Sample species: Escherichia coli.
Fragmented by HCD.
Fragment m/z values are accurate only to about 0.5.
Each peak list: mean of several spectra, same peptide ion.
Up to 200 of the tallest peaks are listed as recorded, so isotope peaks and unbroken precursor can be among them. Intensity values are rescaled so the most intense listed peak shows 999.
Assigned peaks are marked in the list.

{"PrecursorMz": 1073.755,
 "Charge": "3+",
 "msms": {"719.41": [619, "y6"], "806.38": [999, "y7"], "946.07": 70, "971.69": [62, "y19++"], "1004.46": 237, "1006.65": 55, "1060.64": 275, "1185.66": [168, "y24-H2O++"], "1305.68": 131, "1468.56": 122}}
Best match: NASNDGSEGM[Oxidation]LGAGTGM[Oxidation]DAN[Deamidated]GGNGNMSSEEQAR
Confidence in the match: 0.30
Alternatives: NASNDGSEGM[Oxidation]LGAGTGMDAN[Deamidated]GGNGNM[Oxidation]SSEEQAR 0.10; NASNDGSEGMLGAGTGM[Oxidation]DAN[Deamidated]GGNGNM[Oxidation]SSEEQAR 0.05; NASNDGSEGMLGAGTGM[Oxidation]DANGGN[Deamidated]GNM[Oxidation]SSEEQAR 0.05
Localization is not certain.